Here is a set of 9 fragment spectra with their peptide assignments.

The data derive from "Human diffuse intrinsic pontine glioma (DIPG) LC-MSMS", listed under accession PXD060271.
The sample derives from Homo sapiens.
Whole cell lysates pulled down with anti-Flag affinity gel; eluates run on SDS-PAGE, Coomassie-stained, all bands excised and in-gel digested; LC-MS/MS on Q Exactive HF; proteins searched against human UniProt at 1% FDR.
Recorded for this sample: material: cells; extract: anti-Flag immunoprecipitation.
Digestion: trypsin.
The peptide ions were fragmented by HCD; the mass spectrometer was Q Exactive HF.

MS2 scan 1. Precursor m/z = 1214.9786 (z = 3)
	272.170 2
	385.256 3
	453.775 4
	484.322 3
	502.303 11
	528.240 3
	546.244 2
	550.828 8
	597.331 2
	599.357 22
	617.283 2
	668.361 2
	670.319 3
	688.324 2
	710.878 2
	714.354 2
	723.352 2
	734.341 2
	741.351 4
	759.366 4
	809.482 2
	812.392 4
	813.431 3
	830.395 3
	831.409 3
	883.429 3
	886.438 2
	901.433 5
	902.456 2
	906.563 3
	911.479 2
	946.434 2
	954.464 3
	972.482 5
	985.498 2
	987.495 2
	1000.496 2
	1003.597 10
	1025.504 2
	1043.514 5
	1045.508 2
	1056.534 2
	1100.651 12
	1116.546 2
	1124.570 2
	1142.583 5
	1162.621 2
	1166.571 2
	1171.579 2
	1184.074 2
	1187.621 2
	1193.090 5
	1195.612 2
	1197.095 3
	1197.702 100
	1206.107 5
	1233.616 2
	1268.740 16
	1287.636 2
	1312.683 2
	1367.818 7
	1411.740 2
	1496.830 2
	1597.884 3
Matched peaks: y3 +PIR (385.256) | y4 +V (484.322) | y7 +PVE (809.482) | y8²⁺ +P (453.775) | y9 +P (1003.597) | y9²⁺ (502.303) | y10 +P (1100.651) | y10²⁺ (550.828) | y11 +P (1197.702) | y11²⁺ (599.357) | y12 +A (1268.740) | y13 +V (1367.818) | y14 +E (1496.830) | y15 +T (1597.884) | b7 (546.244) | b8 +A (617.283) | b9 +A (688.324) | b10 +A (759.366) | b11 +A (830.395) | b12 +A (901.433) | b13 +A (972.482) | b14 +A (1043.514) | b15 +V (1142.583) | b17 +AV (1312.683) | b18 +V (1411.740) | b7-H2O (528.240) | b9-H2O (670.319) | b10-H2O (741.351) | b11-H2O (812.392) | b12-H2O (883.429) | b13-H2O (954.464) | b14-H2O (1025.504) | b15-H2O (1124.570) | b16-H2O (1195.612)
Peptide call: GSSGASVAAAAAAAVAVVESM(+15.99)VTATEVAPPPPPVEVPIR [99%]

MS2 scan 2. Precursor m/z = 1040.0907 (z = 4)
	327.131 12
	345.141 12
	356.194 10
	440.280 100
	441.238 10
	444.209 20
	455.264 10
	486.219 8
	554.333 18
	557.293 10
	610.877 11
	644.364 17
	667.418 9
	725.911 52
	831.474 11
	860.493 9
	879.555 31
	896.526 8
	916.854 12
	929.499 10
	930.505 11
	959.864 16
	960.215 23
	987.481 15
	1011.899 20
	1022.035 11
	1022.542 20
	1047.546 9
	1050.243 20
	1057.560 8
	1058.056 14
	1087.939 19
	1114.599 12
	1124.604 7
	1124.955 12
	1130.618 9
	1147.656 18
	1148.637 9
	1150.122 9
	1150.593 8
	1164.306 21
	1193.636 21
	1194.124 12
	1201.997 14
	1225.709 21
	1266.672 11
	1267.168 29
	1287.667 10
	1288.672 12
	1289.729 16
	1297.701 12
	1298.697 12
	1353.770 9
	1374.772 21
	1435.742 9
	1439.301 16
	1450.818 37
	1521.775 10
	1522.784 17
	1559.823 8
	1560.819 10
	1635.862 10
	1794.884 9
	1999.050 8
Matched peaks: y8 (879.555) | y8²⁺ (440.280) | y11²⁺ +LID (610.877) | y21²⁺ (1147.656) | y23²⁺ +GV (1225.709) | y24²⁺ +Q (1289.729) | y26²⁺ +GL (1374.772) | y26³⁺ (916.854) | y27²⁺ +E (1439.301) | y27³⁺ (959.864) | y29³⁺ +GV (1011.899) | y30³⁺ +D (1050.243) | y31³⁺ +L (1087.939) | y32³⁺ +Q (1130.618) | y33³⁺ +T (1164.306) | y34³⁺ +L (1201.997) | b4 (441.238) | b5 +L (554.333) | b6 +L (667.418) | b8 +TQ (896.526) | internal NQL (356.194) | internal VNQL (455.264)
Peptide call: VVNQLLTQLDGVEGLQGVYVLAATSRPDLIDPALLRPGR [90%]

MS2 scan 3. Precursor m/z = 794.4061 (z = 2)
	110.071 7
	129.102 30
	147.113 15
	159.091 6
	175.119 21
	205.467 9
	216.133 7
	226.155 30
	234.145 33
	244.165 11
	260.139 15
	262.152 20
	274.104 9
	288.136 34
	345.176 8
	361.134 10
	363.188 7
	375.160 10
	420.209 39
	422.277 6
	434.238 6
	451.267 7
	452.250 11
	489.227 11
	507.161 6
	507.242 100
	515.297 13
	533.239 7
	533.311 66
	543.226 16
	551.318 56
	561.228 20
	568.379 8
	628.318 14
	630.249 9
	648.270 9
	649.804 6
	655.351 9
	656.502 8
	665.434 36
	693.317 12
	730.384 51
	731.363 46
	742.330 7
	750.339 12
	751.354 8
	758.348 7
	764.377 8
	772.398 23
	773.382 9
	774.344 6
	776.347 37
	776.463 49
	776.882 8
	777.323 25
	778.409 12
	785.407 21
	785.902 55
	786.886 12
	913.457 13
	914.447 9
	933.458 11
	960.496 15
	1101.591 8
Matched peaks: y1 +R (175.119) | y7 (655.351) | y10 +PHA (960.496) | b7 (628.318) | b8²⁺ +P (363.188) | b10 +HA (933.458) | b11-NH3²⁺ (507.242) | parent-H2O²⁺ (785.407) | parent-NH3²⁺ (785.902) | immonium H (110.071)
Peptide call: GQAGASRPHAPGTPAGR [90%]

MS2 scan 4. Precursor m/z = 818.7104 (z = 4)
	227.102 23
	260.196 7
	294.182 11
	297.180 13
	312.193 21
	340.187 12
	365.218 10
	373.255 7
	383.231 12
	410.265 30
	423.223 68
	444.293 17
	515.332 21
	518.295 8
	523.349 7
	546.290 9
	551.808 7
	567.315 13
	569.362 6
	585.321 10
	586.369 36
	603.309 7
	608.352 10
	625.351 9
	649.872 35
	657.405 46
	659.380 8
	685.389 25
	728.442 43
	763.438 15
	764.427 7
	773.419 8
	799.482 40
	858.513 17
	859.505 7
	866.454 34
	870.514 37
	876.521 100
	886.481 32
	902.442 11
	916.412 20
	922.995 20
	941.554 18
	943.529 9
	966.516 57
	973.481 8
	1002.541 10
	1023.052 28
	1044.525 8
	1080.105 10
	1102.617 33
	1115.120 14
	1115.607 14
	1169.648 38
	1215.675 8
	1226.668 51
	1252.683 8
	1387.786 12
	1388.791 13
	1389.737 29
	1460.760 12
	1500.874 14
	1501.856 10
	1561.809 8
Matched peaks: y3 +VVR (373.255) | y4 +A (444.293) | y5 +A (515.332) | y6 +A (586.369) | y7 +A (657.405) | y8 +A (728.442) | y9 +A (799.482) | y10 +A (870.514) | y11 +A (941.554) | y13 +PM (1169.648) | y13²⁺ (585.321) | y14 +G (1226.668) | y15 +Y (1389.737) | y16 +A (1460.760) | y17 +T (1561.809) | y19²⁺ +PL (886.481) | y29²⁺ (1388.791) | b3 +TPL (312.193) | b6 +PSA (567.315) | b8 +PV (763.438) | b9 +L (876.521) | b11 +PE (1102.617) | b14 +LTA (1387.786) | b15 +I (1500.874) | b3-H2O (294.182) | b9-H2O (858.513) | internal PE (227.102) | internal LPE (340.187) | internal TAIP (383.231) | internal PLTAY (546.290)
Peptide call: TPLPSAPVLPELTAIPLTAYGPMAAAAAAAAVVR [99%]

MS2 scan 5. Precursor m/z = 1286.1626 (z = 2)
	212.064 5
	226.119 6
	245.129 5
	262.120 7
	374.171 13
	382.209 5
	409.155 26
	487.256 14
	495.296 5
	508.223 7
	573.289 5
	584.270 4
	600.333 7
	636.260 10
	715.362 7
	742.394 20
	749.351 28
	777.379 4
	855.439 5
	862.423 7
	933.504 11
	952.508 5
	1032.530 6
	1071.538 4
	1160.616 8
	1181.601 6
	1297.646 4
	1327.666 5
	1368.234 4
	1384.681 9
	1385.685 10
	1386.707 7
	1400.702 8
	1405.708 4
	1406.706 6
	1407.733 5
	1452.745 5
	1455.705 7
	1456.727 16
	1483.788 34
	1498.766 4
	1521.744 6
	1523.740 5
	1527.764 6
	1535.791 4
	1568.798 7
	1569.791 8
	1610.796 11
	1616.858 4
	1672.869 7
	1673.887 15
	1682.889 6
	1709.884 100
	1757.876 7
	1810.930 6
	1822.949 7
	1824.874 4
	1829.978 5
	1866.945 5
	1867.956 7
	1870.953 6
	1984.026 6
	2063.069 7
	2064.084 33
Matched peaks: y8 (933.504) | y11 +GGL (1160.616) | y13 +PE (1386.707) | y14 +P (1483.788) | y14²⁺ (742.394) | y16 +PE (1709.884) | y16²⁺ (855.439) | y17 +I (1822.949) | b5 (636.260) | b6 +L (749.351) | b7 +I (862.423) | internal PFE (374.171) | internal PFEL (487.256)
Peptide call: DFPFELIPEPPEGGLPGPWALHR [90%]

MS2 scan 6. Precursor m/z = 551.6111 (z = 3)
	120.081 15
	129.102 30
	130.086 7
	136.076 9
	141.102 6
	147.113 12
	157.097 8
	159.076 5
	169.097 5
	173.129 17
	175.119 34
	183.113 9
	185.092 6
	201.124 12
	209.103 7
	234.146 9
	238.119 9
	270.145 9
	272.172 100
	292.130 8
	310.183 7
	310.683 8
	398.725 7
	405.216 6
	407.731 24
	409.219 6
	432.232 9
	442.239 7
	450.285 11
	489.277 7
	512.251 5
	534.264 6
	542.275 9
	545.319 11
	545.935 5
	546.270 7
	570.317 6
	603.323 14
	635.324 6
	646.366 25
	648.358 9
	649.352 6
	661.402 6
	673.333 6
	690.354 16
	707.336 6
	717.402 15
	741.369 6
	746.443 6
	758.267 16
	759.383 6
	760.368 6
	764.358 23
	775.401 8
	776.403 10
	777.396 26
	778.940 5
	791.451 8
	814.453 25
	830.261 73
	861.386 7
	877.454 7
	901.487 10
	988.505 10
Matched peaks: y1 +R (175.119) | y3 +FK (450.285) | y6 +NNI (791.451) | a3 (310.183) | parent-NH3³⁺ (545.935) | immonium F (120.081) | parent-NH3³⁺ isotope (546.270)
Peptide call: HSLHEEENNIFKR [90%]

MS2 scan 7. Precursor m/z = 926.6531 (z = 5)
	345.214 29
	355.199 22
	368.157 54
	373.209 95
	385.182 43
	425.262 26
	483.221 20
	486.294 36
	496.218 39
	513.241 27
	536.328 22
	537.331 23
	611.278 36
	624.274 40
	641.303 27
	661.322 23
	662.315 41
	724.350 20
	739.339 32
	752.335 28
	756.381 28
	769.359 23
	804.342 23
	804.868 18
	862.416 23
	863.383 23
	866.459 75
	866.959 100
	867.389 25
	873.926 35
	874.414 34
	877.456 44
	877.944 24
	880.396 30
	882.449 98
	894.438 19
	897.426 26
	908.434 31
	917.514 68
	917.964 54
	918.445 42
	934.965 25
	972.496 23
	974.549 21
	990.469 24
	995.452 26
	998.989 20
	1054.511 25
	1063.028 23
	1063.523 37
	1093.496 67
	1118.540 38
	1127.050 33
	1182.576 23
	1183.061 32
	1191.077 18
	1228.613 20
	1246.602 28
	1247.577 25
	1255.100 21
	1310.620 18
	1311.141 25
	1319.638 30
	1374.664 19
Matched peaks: y3 +HIR (425.262) | y7 (972.496) | y9 +QQ (1228.613) | y14²⁺ (934.965) | y15²⁺ +Q (998.989) | y16²⁺ +Q (1063.028) | y17²⁺ +Q (1127.050) | y18²⁺ +Q (1191.077) | y19²⁺ +Q (1255.100) | b4 (373.209) | b5 +L (486.294) | y13-NH3²⁺ (862.416) | y15-NH3²⁺ (990.469) | y16-NH3²⁺ (1054.511) | y17-NH3²⁺ (1118.540) | y18-NH3²⁺ (1182.576) | y19-NH3²⁺ (1246.602) | y20-NH3²⁺ (1310.620) | y21-NH3²⁺ (1374.664) | b4-H2O (355.199) | a4 (345.214) | internal QQQ (385.182) | internal PEQQ (483.221) | internal QQQQ (513.241) | internal PEQQQ (611.278) | internal PEQQQQ (739.339) | y16²⁺ isotope (1063.523)
Peptide call: STAILPEQQQQQQQQQQQQQQQQQQQQQQQQQQYHIR [90%]

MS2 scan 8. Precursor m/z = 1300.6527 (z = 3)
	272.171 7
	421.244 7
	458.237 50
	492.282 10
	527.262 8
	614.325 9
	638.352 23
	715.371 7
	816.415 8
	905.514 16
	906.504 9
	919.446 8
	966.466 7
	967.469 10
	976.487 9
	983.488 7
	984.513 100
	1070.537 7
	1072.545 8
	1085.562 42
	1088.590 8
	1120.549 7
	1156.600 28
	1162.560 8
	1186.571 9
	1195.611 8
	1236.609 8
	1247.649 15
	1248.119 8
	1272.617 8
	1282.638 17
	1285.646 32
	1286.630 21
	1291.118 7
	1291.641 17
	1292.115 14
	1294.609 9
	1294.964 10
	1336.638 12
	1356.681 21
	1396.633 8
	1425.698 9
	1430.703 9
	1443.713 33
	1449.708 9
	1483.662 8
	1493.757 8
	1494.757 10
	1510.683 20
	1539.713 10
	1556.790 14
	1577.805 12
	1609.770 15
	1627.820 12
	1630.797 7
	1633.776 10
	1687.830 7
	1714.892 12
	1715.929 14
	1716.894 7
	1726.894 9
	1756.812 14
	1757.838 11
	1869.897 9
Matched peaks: y11 (1396.633) | y12 +N (1510.683) | y13 +V (1609.770) | y14 +F (1756.812) | y15 +L (1869.897) | y21²⁺ (1282.638) | b4 (527.262) | b8 (983.488) | b9 +H (1120.549) | b11 +TD (1336.638) | b12 +L (1449.708) | b13 +K (1577.805) | b18²⁺ (1072.545) | b20²⁺ +FV (1195.611) | y9-H2O (1162.560) | b8-NH3 (966.466) | b24-NH3²⁺ (1425.698) | parent-NH3³⁺ (1294.964)
Peptide call: FLHENQLTHTDLKPENILFVNSEFETLYNEHK [90%]

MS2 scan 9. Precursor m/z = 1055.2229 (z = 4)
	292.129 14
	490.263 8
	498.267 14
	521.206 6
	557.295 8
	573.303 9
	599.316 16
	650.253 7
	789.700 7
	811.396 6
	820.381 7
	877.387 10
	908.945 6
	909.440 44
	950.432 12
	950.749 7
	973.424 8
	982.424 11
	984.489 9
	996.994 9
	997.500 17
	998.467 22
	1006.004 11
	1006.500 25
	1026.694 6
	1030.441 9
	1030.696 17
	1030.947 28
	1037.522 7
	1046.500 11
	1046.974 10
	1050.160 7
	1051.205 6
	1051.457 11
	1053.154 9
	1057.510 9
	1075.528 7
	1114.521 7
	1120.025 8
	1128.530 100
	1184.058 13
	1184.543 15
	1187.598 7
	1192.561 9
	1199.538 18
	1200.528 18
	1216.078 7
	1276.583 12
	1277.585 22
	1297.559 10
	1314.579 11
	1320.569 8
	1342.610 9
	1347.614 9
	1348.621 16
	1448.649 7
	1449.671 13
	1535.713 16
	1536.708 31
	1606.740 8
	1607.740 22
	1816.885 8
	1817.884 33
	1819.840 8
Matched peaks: y4 (490.263) | y7 +SQD (820.381) | y10 +NQH (1199.538) | y11 +D (1314.579) | y17²⁺ (998.467) | y19²⁺ +PY (1128.530) | y20²⁺ +Q (1192.561) | y27³⁺ (1114.521) | y31³⁺ (1297.559) | b7 (877.387) | b16²⁺ (1030.441) | y19-NH3²⁺ (1120.025) | y20-NH3²⁺ (1184.058) | internal PMYE (521.206) | internal PMYEE (650.253)
Peptide call: VPMYEEQWSYYDDKQPYPSRPPFDNQHSQDLDSR [90%]